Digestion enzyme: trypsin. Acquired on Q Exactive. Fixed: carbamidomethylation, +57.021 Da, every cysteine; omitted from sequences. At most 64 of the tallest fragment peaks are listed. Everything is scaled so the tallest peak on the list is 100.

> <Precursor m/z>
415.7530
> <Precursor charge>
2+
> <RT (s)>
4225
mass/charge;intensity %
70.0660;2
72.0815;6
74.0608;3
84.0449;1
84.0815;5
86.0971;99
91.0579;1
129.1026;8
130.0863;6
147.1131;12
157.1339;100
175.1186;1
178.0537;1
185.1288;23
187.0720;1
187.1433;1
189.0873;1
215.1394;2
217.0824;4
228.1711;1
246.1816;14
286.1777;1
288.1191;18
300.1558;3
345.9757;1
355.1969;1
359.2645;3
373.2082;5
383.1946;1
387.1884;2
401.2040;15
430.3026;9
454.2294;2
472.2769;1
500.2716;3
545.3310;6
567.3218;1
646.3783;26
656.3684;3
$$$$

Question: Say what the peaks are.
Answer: 147.1131 y1; 246.1816 y2; 359.2645 y3; 430.3026 y4; 545.3310 y5; 646.3783 y6; 185.1288 b2; 286.1777 b3; 401.2040 b4; 129.1026 y1-H2O; 130.0863 y1-NH3; 228.1711 y2-H2O; 383.1946 b4-H2O; 454.2294 b5-H2O; 157.1339 a2; 373.2082 a4; 187.0720 internal DA; 187.1433 internal LT-CO; 189.0873 internal TD-CO; 215.1394 internal LT; 217.0824 internal TD; 288.1191 internal TDA; 300.1558 internal DAL; 72.0815 imm. V; 74.0608 imm. T; 84.0815 imm. K-NH3; 86.0971 imm. L/I

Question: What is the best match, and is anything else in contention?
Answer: ALTDALVK (high, 99%)

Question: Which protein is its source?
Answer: Dihydrolipoyl dehydrogenase (LtaPh_3235200, A0A640KRD1, Leishmania tarentolae), residues 229 to 236.

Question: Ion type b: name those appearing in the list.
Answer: b2, b3 and b4.

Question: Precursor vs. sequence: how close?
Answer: +0.6 ppm, based on a calculated m/z of 415.7527.